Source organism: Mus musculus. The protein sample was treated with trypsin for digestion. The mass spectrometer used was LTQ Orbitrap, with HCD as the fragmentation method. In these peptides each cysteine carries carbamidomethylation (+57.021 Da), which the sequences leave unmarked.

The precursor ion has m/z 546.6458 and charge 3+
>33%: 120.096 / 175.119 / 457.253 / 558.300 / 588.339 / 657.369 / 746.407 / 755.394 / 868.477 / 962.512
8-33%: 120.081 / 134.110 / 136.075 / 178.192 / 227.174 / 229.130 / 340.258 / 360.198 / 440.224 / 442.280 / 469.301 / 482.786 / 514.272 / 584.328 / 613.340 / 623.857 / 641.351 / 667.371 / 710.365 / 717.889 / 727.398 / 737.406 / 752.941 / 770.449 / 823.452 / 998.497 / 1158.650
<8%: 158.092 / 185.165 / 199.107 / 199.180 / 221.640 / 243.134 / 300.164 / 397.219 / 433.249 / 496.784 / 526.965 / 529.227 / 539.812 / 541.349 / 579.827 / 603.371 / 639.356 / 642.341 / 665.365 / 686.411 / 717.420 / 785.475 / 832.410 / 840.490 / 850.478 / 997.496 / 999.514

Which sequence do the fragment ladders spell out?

In neutral form, the 3+ precursor at m/z 546.6458 has a mass of 1636.916 Da.

Reading from the C-terminal end, the y series starts at water plus a proton (19.018):
y1 175.119: +156.101 = R
y ion 360.198: +185.079 = possibly A + N, or G + Q
y ion 457.253: +97.055 = P
y ion 558.300: +101.047 = T
y ion 657.369: +99.069 = V
y ion 770.449: +113.080 = L/I
Subtract the last y ion from the whole peptide (MH+): 867.47 = a gap that this step does not resolve

Starting from a proton (1.007), the b series reads from the N-terminus:
b2 227.174: +226.167 = a gap consistent with L/I + L/I
b3 340.258: +113.084 = L/I
b4 469.301: +129.043 = E
b5 584.328: +115.027 = D
b6 641.351: +57.023 = G
b7 755.394: +114.043 = N
b8 868.477: +113.083 = L/I

Partial sequence: [226.167]LEDGNLLVTP[185.079]R. Each L may be isoleucine.

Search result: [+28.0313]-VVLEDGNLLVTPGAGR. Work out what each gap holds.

- [+28.0313]-VV: calculated 226.168, observed 226.167
- GAG: calculated 185.080, observed 185.079
Whole peptide: calculated 1636.915 Da, measured 1636.916.

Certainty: 90%
Labelled peaks: 158.092 is y1-NH3 | 175.119 is y1 | 199.107 is int. TP | 199.180 is a2 | 227.174 is b2 | 229.130 is y5++ | 243.134 is int. LE | 340.258 is b3 | 360.198 is y4 | 440.224 is y5-NH3 | 457.253 is y5 | 469.301 is b4 | 558.300 is y6 | 584.328 is b5 | 639.356 is y7-H2O | 641.351 is b6 | 657.369 is y7 | 727.398 is a7 | 755.394 is b7 | 770.449 is y8 | 868.477 is b8